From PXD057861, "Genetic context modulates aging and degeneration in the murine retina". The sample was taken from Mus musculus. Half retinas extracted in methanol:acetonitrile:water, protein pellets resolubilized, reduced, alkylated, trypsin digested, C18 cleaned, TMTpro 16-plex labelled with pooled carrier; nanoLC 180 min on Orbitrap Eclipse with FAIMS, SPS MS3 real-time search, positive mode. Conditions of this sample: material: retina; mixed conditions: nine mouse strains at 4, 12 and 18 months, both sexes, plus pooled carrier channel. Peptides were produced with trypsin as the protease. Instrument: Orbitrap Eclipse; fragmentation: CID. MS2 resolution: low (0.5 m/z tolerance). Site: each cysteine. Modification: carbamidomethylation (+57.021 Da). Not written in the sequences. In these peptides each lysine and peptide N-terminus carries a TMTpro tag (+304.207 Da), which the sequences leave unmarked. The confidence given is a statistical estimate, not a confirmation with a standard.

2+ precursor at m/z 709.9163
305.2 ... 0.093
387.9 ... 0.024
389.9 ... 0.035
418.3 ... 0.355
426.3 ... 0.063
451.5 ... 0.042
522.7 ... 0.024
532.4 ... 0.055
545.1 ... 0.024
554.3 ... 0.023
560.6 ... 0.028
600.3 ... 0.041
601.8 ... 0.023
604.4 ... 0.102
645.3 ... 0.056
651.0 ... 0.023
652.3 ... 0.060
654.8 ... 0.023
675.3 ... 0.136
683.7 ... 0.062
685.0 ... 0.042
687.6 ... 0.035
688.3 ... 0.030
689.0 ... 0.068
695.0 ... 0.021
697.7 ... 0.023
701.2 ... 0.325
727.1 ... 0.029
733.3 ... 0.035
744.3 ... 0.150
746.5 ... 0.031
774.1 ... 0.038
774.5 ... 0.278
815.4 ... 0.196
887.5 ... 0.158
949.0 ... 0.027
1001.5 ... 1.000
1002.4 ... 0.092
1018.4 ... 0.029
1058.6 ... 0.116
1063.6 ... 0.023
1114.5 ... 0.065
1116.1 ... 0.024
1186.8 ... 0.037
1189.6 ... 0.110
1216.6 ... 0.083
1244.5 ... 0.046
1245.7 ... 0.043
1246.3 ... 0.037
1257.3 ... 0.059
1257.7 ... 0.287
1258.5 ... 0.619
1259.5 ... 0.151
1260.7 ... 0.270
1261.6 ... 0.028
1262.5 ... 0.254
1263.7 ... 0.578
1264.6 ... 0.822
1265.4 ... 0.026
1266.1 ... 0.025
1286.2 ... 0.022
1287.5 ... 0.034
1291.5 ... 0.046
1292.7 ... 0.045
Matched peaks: [(645.3, "y5"), (744.3, "y6"), (815.4, "y7"), (1001.5, "y8"), (604.4, "b2"), (675.3, "b3"), (774.5, "b4"), (887.5, "b5"), (1058.6, "b7"), (1216.6, "a8"), (418.3, "b1 or y3"), (701.2, "prec-H2O++"), (1002.4, "y8 iso1")]
Best candidate: LWAVLNGWR (prob. 99%)
Mods: only the fixed ones | Elemental formula: C62[13C]7H104N16[15N]2O14 | Calculated mass: 1417.8155 Da | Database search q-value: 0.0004 | Measured neutral mass: 1417.818 Da | Peptide ends: one end was not made by the enzyme | Residues the ladder does not order: N6-G7, W8-R9